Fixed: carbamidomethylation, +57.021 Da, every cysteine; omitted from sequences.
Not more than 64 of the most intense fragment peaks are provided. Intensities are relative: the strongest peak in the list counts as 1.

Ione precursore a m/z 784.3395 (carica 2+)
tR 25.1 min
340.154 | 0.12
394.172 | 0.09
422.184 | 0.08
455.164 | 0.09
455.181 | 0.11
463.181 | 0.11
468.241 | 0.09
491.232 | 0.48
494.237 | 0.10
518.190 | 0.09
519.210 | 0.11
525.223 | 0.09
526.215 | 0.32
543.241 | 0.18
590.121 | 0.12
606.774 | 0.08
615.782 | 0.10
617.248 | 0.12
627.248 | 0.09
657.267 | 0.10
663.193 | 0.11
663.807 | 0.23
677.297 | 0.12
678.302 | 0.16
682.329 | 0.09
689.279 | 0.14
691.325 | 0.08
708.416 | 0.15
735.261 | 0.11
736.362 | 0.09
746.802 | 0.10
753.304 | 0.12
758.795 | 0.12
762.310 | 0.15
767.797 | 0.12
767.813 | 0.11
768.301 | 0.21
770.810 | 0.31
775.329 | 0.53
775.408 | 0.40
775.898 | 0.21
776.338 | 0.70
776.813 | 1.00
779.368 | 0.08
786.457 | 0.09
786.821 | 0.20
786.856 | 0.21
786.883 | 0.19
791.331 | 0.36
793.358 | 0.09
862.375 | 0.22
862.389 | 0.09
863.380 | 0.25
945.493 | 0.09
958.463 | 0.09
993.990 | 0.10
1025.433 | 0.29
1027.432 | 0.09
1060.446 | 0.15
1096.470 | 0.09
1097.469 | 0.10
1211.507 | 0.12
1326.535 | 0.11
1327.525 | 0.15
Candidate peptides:
#1 QIDDAYANGEPSCK (very strong, 99%)
Modifications: only the fixed ones; Precursor error: +1.5 ppm; Bonds covered: 9 of 13; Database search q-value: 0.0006; Precursor neutral mass: 1566.664 Da; Residues whose order the peaks leave open: Q1-I2, G9-E10, S12-K14
Annotation:
- b3-NH3, 340.154
- y3, 394.172
- b4-NH3, 455.181
- y4, 491.232
- b5-H2O, 525.223
- b5-NH3, 526.215
- b5, 543.241
- y6, 677.297
- b6-NH3, 689.279
- precursor-H2O++, 775.329
- y7, 791.331
- y8, 862.375
- y9, 1025.433
- y10, 1096.470
- y10 isotope, 1097.469
- y11, 1211.507
- y12, 1326.535

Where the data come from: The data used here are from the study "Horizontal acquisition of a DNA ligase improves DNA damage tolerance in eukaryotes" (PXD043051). This one is from Adineta vaga. Recorded for this sample: material: whole animal soluble protein extract. Peptides were generated by digestion with trypsin. Instrument of acquisition: timsTOF Pro.